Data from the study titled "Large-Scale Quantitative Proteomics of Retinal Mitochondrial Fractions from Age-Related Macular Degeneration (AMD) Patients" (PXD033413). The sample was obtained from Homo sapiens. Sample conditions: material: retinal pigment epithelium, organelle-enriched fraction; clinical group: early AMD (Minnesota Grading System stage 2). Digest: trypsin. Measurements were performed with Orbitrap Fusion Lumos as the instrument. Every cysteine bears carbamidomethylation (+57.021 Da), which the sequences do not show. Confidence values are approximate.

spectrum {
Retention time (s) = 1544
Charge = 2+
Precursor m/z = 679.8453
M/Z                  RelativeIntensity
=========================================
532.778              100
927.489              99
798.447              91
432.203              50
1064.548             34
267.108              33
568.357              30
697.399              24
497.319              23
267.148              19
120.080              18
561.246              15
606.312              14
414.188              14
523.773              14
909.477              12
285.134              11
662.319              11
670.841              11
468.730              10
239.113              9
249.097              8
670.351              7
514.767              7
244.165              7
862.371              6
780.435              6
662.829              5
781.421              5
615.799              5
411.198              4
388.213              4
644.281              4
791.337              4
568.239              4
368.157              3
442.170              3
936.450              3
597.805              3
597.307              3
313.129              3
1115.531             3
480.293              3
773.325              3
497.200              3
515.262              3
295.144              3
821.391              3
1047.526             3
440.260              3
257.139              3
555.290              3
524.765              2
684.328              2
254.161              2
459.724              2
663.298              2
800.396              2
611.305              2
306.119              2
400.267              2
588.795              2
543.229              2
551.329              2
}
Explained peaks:
m/z 244.165: y2
m/z 400.267: y3
m/z 497.319: y4
m/z 568.357: y5
m/z 697.399: y6
m/z 798.447: y7
m/z 927.489: y8
m/z 1064.548: y9
m/z 532.778: y9^2+
m/z 606.312: y10^2+
m/z 295.144: b2
m/z 432.203: b3
m/z 561.246: b4
m/z 791.337: b6
m/z 862.371: b7
m/z 1115.531: b9
m/z 480.293: y4-NH3
m/z 551.329: y5-NH3
m/z 780.435: y7-H2O
m/z 781.421: y7-NH3
m/z 909.477: y8-H2O
m/z 1047.526: y9-NH3
m/z 523.773: y9-H2O^2+
m/z 597.307: y10-H2O^2+
m/z 414.188: b3-H2O
m/z 644.281: b5-H2O
m/z 773.325: b6-H2O
m/z 267.148: a2
m/z 670.841: prec-H2O^2+
m/z 239.113: int. HE-CO
m/z 249.097: int. HE-H2O
m/z 254.161: int. PR
m/z 257.139: int. FH-CO
m/z 267.108: int. HE
m/z 285.134: int. FH
m/z 368.157: int. HET
m/z 497.200: int. HETE
m/z 120.080: immonium F
m/z 597.805: y10-H2O^2+ iso1
Top candidate: FFHETEAPRPK (99%)
Calculated mass: 1357.6779 Da | Explained intensity: 88% | Backbone bonds with an ion: 9 of 10 | Protein: NADH dehydrogenase [ubiquinone] 1 alpha subcomplex subunit 6 (NDUFA6, P56556) | Protein positions: 106-116 | Protein's organism: Homo sapiens